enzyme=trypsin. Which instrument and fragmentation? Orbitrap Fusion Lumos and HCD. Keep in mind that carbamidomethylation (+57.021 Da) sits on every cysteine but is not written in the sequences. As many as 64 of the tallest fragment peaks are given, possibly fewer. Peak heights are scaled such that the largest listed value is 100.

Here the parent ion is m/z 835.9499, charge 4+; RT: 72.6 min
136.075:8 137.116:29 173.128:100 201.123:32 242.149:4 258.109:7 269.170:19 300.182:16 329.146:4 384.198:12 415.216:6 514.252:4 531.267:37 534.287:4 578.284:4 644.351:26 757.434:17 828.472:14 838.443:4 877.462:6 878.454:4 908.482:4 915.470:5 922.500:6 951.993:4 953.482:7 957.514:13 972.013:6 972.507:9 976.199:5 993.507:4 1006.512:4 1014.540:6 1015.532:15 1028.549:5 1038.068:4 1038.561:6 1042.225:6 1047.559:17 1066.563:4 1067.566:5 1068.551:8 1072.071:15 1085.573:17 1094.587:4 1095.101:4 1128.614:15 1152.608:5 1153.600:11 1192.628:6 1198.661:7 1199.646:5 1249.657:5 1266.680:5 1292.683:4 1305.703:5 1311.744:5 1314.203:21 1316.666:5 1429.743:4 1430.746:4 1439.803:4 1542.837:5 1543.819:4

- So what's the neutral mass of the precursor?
  It is 3339.770 Da, since (m/z − 1.00728) × 4 gives that value.

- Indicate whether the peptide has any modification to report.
  Affirmative: a heavy SILAC label on K6 and a heavy SILAC label on K28.

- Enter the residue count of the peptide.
  The peptide has 28 residues.

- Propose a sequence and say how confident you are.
  #1 SIVDYK(+8)PNLDLLEQQHQLIQEALIFDNK(+8)	firm

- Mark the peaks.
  {"136.08": "Imm-Y", "137.12": "y1-H2O", "173.13": "a2", "201.12": "b2", "242.15": "int QL", "258.11": "int EQ", "269.17": "y2", "300.18": "int YK(+8)", "329.15": "int QEA", "384.20": "y3", "415.22": "b4", "531.27": "y4", "534.29": "y9-H2O++", "578.28": "b5", "644.35": "y5", "757.43": "y6", "828.47": "y7", "838.44": "b21+++", "908.48": "y15-NH3++", "957.51": "y8", "972.51": "y16-H2O++", "976.20": "y24+++", "1006.51": "b17-H2O++", "1014.54": "y25+++", "1015.53": "b17++", "1038.07": "y17++", "1038.56": "y17++ 13C", "1047.56": "y26+++", "1067.57": "y9-H2O", "1068.55": "y9-NH3", "1072.07": "b18++", "1085.57": "y9", "1128.61": "b19++", "1153.60": "b10", "1198.66": "y10", "1199.65": "y20-H2O++", "1249.66": "b11-NH3", "1266.68": "b11", "1292.68": "b22++", "1305.70": "y22-NH3++", "1311.74": "y11", "1314.20": "y22++", "1439.80": "y12"}

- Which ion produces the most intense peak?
  The m/z 173.128 peak is a2, meaning the first 2 residues (SI), charge 1+, minus CO.

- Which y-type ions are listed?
  y2, y3, y4, y5, y6, y7, y8, y9, y10, y11, y12, y17, y22, y24, y25 and y26.

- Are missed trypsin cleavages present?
  No missed cleavages.

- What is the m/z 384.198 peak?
  The ion observed at m/z 384.198 is y3. It represents the last 3 residues (DNK), charge 1+.